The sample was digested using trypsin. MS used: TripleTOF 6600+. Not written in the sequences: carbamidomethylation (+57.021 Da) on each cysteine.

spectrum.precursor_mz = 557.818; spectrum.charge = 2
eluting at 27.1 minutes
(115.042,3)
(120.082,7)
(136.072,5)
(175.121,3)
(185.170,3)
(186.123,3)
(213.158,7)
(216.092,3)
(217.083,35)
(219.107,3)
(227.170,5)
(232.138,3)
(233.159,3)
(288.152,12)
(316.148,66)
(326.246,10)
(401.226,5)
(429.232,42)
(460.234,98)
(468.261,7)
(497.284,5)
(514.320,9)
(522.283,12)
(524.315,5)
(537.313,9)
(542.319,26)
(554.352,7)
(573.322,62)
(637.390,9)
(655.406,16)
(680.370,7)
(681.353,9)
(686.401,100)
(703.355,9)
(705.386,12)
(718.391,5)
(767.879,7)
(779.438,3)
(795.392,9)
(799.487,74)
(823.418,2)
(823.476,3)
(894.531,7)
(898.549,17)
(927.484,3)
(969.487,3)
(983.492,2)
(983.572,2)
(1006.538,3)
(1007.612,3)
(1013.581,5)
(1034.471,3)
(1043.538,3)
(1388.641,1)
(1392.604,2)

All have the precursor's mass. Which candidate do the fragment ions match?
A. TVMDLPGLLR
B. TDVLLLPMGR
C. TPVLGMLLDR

B (TDVLLLPMGR).

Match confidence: 99%
Fragment ions:
mz,ion
175.121,y1
213.158,internal VL
217.083,b2
232.138,y2
288.152,a3
316.148,b3
326.246,internal VLL
429.232,b4
460.234,y4
514.320,a5
524.315,b5-H2O
542.319,b5
573.322,y5
637.390,b6-H2O
655.406,b6
686.401,y6
799.487,y7
898.549,y8
1013.581,y9